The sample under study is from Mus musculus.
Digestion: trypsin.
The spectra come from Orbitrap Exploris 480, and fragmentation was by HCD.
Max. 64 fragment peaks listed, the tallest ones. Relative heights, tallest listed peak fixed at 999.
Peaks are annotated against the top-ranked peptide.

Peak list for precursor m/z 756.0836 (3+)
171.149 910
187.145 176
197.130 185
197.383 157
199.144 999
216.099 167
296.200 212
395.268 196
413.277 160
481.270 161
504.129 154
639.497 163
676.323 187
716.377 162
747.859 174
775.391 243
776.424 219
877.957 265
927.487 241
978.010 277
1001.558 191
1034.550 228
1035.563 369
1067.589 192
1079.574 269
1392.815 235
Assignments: 676.323 = y6, 775.391 = y7 +V, 1001.558 = y9 +LL, 877.957 = y17²⁺, 927.487 = y18²⁺ +V, 978.010 = y19²⁺ +T, 1034.550 = y20²⁺ +L, 199.144 = b2 +VV, 413.277 = b4 +LT, 216.099 = y2-H2O, 395.268 = b4-H2O, 171.149 = a2
Top hit: VVLTVSSGGQHTVLLVKDQAQS
How sure: 90%
PTMs: none; Chemical formula: C98H168N28O33; Theoretical neutral mass: 2265.2329 Da; Explained intensity: 59%; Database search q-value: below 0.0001; Source protein: Regulator of chromosome condensation (Rcc1, Q8VE37); Protein's organism: Mus musculus; Neutral mass: 2265.229 Da; Order not shown by the fragments: S6-V13, K17-S22